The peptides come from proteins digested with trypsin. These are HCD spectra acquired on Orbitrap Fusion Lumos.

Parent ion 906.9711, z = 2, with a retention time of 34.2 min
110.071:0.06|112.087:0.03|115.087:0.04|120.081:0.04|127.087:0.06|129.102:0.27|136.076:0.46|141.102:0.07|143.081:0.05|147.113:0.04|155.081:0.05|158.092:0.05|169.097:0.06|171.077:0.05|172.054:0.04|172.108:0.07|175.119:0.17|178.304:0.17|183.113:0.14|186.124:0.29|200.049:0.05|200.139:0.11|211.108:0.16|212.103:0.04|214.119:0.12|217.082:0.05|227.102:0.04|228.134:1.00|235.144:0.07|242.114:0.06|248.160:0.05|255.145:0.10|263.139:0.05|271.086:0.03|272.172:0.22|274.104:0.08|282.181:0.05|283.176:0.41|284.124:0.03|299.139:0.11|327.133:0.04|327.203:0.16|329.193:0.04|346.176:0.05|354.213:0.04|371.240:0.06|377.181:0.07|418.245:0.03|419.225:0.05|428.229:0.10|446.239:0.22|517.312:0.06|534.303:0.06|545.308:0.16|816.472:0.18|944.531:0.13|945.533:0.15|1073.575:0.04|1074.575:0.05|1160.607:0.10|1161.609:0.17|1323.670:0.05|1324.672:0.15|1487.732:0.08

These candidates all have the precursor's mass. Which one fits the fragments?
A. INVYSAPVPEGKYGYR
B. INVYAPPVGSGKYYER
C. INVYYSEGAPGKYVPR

The answer is C. b and y ion matches: 4 for A, 4 for B and 11 for C.

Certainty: 99%
Annotated peaks: {"y(1)": 175.119, "y(2)": 272.172, "y(3)": 371.240, "y(4)": 534.303, "y(7)": 816.472, "y(9)": 944.531, "y(10)": 1073.575, "y(11)": 1160.607, "y(12)": 1323.670, "b(2)": 228.134, "b(3)": 327.203, "y(1)-NH3": 158.092, "y(2)-NH3": 255.145, "y(3)-NH3": 354.213, "b(2)-NH3": 211.108, "a(2)": 200.139, "PG-CO internal": 127.087, "AP-CO internal": 141.102, "PG internal": 155.081, "AP internal": 169.097, "GK internal": 186.124, "NV internal": 214.119, "SE internal": 217.082, "VY-CO internal": 235.144, "VY internal": 263.139, "SEG internal": 274.104, "PGK internal": 283.176, "YY-CO internal": 299.139, "YY internal": 327.133, "NVY internal": 377.181, "PGKY internal": 446.239, "PGKYV internal": 545.308, "imm. R-NH3": 112.087, "imm. Y": 136.076, "y(9) isotope": 945.533, "y(10) isotope": 1074.575}